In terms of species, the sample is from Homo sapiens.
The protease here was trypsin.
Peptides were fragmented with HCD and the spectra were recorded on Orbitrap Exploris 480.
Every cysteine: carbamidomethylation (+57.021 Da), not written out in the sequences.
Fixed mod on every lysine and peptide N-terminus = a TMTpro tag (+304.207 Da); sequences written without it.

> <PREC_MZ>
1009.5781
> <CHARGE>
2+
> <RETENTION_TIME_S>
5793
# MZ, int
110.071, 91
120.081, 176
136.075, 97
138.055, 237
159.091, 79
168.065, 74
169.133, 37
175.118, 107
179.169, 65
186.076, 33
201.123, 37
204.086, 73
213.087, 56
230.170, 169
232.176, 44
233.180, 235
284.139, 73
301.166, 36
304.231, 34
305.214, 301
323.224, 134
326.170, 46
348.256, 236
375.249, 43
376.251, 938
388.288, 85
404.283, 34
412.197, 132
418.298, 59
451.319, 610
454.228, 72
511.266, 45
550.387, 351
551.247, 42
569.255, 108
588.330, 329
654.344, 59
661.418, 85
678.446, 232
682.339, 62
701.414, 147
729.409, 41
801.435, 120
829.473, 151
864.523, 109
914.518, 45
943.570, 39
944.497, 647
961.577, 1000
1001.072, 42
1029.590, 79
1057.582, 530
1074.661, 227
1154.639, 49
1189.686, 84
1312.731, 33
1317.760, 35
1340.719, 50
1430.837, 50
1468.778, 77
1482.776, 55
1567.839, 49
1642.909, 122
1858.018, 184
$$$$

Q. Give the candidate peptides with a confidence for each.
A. APDLQDLPWQVK
How sure: 0.99
Could also be: none in contention

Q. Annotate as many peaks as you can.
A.
m/z 961.577: y5
m/z 376.251: b1
m/z 944.497: b6
m/z 451.319: y1
m/z 1057.582: b7
m/z 550.387: y2
m/z 588.330: b3
m/z 305.214: intact tag
m/z 348.256: a1
m/z 678.446: y3
m/z 1074.661: y6
m/z 829.473: b5
m/z 701.414: b4
m/z 412.197: int(PWQ)
m/z 1642.909: y11
m/z 864.523: y4
m/z 569.255: int(PDLQD)
m/z 661.418: y3-NH3
m/z 1189.686: y7
m/z 1029.590: a7
m/z 159.091: Imm-W
m/z 1468.778: b10
m/z 284.139: int(PW)
m/z 454.228: int(PDLQ)
m/z 682.339: int(PDLQDL)
m/z 213.087: int(PD)
m/z 1340.719: b9
m/z 1430.837: y9
m/z 1567.839: b11
m/z 1154.639: b8
m/z 326.170: int(PDL)
m/z 511.266: int(PWQV)
m/z 1001.072: parent-NH3++